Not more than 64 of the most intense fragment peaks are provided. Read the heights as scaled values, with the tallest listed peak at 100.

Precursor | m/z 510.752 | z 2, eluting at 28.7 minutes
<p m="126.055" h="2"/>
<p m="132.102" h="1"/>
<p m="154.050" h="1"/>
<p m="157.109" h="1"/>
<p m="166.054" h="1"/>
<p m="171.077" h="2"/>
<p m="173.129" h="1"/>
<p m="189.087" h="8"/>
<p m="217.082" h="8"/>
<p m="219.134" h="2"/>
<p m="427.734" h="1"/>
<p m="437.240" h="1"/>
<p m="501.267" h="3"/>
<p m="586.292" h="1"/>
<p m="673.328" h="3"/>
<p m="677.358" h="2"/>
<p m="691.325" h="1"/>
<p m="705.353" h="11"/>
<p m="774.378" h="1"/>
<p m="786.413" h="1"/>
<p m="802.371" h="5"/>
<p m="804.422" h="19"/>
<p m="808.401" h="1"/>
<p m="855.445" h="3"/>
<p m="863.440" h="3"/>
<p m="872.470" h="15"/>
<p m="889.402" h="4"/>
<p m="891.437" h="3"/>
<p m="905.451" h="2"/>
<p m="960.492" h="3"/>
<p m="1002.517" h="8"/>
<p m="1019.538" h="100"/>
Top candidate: SEVSRNESL - 0.99
From protein: Starch-binding domain-containing protein 1 (STBD1, O95210); Location: 138-146; Observed mass: 1019.489 Da; Stretches of unproven order: S1-E2, S4-N6
Annotated peaks: 132.102 y1, 219.134 y2, 705.353 y6, 804.422 y7, 217.082 b2, 673.328 b6, 802.371 b7, 889.402 b8, 786.413 y7-H2O, 189.087 a2, 774.378 a7

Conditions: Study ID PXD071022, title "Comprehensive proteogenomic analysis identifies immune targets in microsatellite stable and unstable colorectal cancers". Species of origin: Homo sapiens. Conditions of this sample: material: primary tumor tissue (colon); clinical group: colorectal adenocarcinoma; extract: HLA class I peptides (W6/32 immunoprecipitation). The spectra come from peptides that were not subjected to protease digestion. MS used: Orbitrap Ascend.